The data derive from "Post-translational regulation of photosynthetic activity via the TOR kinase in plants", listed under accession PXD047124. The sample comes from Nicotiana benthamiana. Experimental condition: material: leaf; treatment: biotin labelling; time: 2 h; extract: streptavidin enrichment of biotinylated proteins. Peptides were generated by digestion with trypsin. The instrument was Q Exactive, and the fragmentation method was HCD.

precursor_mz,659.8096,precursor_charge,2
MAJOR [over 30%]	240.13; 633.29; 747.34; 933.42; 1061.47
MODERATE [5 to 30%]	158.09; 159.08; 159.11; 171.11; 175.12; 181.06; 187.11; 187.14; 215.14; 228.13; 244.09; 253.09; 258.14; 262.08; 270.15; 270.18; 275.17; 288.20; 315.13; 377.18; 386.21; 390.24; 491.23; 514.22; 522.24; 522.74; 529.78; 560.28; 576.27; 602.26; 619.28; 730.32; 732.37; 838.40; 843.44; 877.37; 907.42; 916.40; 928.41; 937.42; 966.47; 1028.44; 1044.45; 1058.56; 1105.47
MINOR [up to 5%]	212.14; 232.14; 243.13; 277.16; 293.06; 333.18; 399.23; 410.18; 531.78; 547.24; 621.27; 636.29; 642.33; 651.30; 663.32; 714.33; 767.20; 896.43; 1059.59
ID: ASVQWQQNSDR (firm, 99%)
PTMs: none
Calculated mass: 1317.6062 Da
Error: -1.2 ppm
Explained intensity: 53%
Backbone bonds with an ion: 8 of 10
Precursor neutral mass: 1317.605 Da
Peak assignments:
- y7, 933.42
- y6, 747.34
- y8, 1061.47
- b3-H2O, 240.13
- y5, 619.28
- y1, 175.12
- y8-NH3, 1044.45
- internal VQ, 228.13
- y8-H2O 2+ isotope, 522.74
- y4, 491.23
- y8-H2O 2+, 522.24
- b3, 258.14
- b2, 159.08
- y3, 377.18
- y5-NH3, 602.26
- internal SV, 187.11
- b4, 386.21
- y1-NH3, 158.09
- internal SV-CO, 159.11
- precursor-NH3 2+, 651.30